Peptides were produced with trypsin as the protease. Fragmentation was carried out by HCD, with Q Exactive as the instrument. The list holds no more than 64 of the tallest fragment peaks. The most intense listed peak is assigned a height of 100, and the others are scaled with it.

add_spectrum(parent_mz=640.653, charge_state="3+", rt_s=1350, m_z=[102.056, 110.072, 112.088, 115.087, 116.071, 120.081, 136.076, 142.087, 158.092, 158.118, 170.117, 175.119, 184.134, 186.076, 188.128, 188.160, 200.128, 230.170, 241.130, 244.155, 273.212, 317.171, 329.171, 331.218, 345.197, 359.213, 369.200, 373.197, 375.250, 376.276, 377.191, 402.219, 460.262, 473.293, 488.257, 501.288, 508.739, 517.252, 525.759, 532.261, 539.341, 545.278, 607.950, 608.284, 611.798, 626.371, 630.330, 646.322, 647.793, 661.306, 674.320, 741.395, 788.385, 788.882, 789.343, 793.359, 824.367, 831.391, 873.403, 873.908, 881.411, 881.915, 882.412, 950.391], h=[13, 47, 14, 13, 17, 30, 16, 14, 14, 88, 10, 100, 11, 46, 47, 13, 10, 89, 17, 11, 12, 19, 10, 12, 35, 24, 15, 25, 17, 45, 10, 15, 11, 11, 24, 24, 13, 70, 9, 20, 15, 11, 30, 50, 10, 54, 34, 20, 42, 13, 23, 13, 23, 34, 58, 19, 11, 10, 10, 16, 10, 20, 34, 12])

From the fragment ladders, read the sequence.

Precursor neutral mass is 1918.937 Da (m/z 640.653, charge state 3+).

y series from the C-terminal end, starting value H2O + H+ (19.018):
y1 376.276: +357.258 = K(+229.16)
y2 539.341: +163.065 = Y
y3 626.371: +87.030 = S
y4 741.395: +115.024 = D
Whole peptide (MH+) minus the last y ion: 1178.55 = a gap that this step does not resolve

b ions in order from the N-terminus, measured from a proton (1.007):
b1 345.197: +344.190 = D with the terminal +229.16
b2 402.219: +57.022 = G
b3 501.288: +99.069 = V
b4 630.330: +129.042 = E
b5 793.359: +163.029 = M(+31.99)

b 793.359 plus y 741.395 differs from the neutral mass plus two protons by 386.20 = a gap that this step does not resolve

Putting the steps together: [TMT6plex]-DGVEM[Dioxidation]<386.20>DSYK[TMT6plex]. This is not a full sequence.

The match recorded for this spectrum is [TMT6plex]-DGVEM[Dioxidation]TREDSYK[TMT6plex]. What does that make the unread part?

The gap of 386.20 is TRE, calculated 386.191.
Peptide mass: 1918.935 Da (calculated).

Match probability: 0.90
Peak identities:
- 376.28: y1
- 539.34: y2
- 626.37: y3
- 741.40: y4
- 788.39: y11^2+
- 345.20: b1
- 402.22: b2
- 501.29: b3
- 630.33: b4
- 793.36: b5
- 525.76: b7^2+
- 647.79: b9^2+
- 473.29: a3
- 102.06: immonium E
- 112.09: immonium R-NH3
- 136.08: immonium Y
- 230.17: tag ion
- 788.88: y11^2+ 13C